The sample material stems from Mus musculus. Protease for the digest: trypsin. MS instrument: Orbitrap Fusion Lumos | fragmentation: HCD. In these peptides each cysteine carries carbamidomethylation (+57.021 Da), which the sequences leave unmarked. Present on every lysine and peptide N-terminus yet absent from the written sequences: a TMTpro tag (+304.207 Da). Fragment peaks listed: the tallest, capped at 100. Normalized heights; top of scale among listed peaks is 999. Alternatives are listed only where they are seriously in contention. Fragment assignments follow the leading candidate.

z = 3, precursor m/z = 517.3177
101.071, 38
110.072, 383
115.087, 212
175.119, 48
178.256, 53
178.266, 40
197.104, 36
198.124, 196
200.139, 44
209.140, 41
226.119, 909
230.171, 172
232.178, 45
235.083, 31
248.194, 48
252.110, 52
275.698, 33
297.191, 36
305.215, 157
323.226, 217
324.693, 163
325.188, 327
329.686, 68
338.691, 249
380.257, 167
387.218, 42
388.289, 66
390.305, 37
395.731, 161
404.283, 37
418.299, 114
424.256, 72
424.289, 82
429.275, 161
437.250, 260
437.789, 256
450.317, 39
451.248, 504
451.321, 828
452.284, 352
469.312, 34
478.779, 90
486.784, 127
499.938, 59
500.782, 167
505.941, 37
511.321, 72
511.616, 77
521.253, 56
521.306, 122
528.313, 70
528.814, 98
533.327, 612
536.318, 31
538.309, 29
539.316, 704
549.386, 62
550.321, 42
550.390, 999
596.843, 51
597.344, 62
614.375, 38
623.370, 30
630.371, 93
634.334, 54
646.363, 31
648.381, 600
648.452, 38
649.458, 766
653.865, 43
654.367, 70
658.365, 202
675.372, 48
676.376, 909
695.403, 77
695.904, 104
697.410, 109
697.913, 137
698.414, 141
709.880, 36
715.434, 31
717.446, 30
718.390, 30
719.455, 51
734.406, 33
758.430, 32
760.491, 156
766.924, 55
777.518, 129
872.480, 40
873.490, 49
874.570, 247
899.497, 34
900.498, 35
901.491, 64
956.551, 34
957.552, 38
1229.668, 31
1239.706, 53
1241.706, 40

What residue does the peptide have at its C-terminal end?
That is lysine (K).

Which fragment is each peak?
451.321 = y1 | 550.390 = y2 | 275.698 = y2^2 | 649.458 = y3 | 777.518 = y4 | 874.570 = y5 | 437.789 = y5^2 | 452.284 = b1 | 539.316 = b2 | 676.376 = b3 | 338.691 = b3^2 | 387.218 = b4^2 | 901.491 = b5 | 451.248 = b5^2 | 500.782 = b6^2 | 550.321 = b7^2 | 760.491 = y4-17 | 429.275 = y5-17^2 | 521.306 = b2-18 | 658.365 = b3-18 | 329.686 = b3-18^2 | 424.289 = a1 | 648.381 = a3 | 873.490 = a5 | 198.124 = internal PQ-28 | 226.119 = internal PQ | 325.188 = internal PQV | 424.256 = internal PQVV | 101.071 = immonium Q | 110.072 = immonium H | 305.215 = cleaved tag

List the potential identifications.
FSHPQVVK, 99%

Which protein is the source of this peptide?
Glycosylphosphatidylinositol-anchored high density lipoprotein-binding protein 1 (Gpihbp1, Q9D1N2), residues 169 to 176.

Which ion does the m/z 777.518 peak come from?
Ion: y4. m/z: 777.518. Corresponds to the last 4 residues (QVVK), charge 1+.